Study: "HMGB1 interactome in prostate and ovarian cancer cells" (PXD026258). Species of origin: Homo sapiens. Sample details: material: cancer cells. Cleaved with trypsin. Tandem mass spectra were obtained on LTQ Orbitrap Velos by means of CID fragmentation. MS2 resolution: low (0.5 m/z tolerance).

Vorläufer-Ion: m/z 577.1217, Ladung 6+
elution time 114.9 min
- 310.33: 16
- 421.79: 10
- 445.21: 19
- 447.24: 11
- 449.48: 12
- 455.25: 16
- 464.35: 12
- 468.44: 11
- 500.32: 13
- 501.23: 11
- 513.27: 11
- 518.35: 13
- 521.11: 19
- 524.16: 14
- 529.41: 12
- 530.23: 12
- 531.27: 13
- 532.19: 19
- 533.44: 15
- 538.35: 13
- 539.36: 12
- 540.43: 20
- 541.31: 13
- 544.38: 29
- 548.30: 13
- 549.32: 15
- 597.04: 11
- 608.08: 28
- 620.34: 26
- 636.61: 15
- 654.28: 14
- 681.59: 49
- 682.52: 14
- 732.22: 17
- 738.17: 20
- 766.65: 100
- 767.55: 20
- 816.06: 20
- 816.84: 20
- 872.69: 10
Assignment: FQSSAVMALQEASEAYLVGLFEDTNLCAIHAK as its M+1 isotope
Estimated confidence: high
Organism: Homo sapiens | Observed mass: 3456.687 Da (M+1 peak)
Annotation: 468.44 is y_4 or b_9²⁺ | 521.11 is b_5 | 620.34 is b_6 | 681.59 is y_12²⁺ | 766.65 is y_14²⁺ | 816.06 is y_15²⁺ | 872.69 is y_16²⁺